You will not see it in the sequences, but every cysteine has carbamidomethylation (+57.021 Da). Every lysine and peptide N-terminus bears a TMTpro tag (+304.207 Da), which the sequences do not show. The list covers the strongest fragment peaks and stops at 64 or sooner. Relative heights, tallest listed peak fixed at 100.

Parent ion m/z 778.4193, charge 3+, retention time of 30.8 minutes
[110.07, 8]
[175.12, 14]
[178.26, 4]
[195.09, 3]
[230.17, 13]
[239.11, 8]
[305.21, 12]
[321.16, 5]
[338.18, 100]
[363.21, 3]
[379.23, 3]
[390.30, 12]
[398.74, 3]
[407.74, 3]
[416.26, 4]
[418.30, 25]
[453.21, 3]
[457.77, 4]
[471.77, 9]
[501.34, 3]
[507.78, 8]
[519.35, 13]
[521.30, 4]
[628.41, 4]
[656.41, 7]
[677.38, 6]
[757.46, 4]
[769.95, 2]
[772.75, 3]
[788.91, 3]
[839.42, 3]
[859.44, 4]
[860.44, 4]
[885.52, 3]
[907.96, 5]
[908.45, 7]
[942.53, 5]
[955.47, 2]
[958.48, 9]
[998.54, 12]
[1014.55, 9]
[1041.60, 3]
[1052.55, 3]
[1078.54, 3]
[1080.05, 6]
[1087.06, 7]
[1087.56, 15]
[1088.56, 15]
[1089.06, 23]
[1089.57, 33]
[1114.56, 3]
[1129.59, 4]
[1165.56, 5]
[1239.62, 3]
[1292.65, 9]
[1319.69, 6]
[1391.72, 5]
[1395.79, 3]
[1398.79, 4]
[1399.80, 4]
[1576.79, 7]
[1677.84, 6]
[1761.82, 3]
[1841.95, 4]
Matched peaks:
y2	338.18
b1	418.30
y1	175.12
b2	519.35
b12(2+)	998.54
cleaved tag	305.21
a1	390.30
y13(2+)	958.48
y5	1014.55
b6(2+)	471.77
y7	1292.65
imm. H	110.07
y5(2+)	507.78
TH internal	239.11
y10	1576.79
b3	656.41
y12(2+)+i	908.45
b9	1319.69
DEK internal	677.38
y11	1677.84
b6	942.53
y2-17	321.16
y8	1391.72
y12(2+)	907.96
y6	1129.59
b4	757.46
a3	628.41
b7(2+)	521.30
b4(2+)	379.23
y4	885.52
y11(2+)	839.42
b7	1041.60
y3	453.21
precursor-17(3+)	772.75
b5-18(2+)	398.74
b2-18	501.34
b5(2+)	407.74
y10(2+)	788.91
Peptide call: ITHTGQVYDEKDYR (near certain, 99%)
Modifications: only the fixed ones | Calculated mass: 2332.2309 Da | Precursor error: +2.2 ppm | Protein: NADH dehydrogenase [ubiquinone] iron-sulfur protein 6, mitochondrial (Ndufs6, P52503) | Protein's organism: Mus musculus | Neutral mass: 2332.236 Da

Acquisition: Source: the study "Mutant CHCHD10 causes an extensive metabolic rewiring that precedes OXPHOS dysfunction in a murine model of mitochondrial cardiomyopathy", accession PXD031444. The sample originates from Mus musculus. Sample details: material: heart. The digesting enzyme was trypsin. The mass spectrometer used was Orbitrap Fusion Lumos, with HCD as the fragmentation method.